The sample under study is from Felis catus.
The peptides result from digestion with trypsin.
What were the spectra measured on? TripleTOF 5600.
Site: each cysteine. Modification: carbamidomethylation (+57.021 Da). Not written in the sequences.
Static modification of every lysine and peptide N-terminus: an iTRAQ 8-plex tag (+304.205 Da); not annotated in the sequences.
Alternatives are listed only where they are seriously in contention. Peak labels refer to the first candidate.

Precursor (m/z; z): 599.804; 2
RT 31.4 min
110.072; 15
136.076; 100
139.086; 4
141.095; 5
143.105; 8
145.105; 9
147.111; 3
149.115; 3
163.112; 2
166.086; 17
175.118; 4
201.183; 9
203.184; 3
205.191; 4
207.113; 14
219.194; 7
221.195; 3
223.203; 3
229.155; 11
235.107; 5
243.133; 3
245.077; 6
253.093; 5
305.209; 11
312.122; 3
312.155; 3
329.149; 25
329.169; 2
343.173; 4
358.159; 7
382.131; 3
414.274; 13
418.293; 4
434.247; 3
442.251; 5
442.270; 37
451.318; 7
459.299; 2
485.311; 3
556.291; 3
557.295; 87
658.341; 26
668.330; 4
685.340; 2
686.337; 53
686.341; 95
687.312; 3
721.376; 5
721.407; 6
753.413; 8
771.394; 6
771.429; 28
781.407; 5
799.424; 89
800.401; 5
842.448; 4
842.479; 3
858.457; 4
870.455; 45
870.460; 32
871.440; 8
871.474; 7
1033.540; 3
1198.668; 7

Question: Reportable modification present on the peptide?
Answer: No, there is none to report.

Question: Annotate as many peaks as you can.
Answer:
| m/z | ion |
|---|---|
| 166.09 | y1 |
| 329.15 | y2 |
| 442.27 | b1 |
| 557.30 | b2 |
| 686.34 | b3 |
| 799.42 | b4 |
| 870.46 | b5 |
| 668.33 | b3-H2O |
| 781.41 | b4-H2O |
| 414.27 | a1 |
| 658.34 | a3 |
| 771.43 | a4 |
| 207.11 | internal-AY-CO |
| 235.11 | internal-AY |
| 243.13 | internal-EL |
| 245.08 | internal-DE |
| 358.16 | internal-DEL |
| 110.07 | H immonium |
| 136.08 | Y immonium |

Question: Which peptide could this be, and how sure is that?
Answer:
  HDELAYF, 99%

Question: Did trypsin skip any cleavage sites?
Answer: Missed sites: 0.

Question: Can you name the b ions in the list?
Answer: b1, b2, b3, b4 and b5.

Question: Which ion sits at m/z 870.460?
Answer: The signal at m/z 870.460 is annotated b5: the first 5 residues (HDELA), charge 1+.

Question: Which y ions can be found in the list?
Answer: y1 and y2.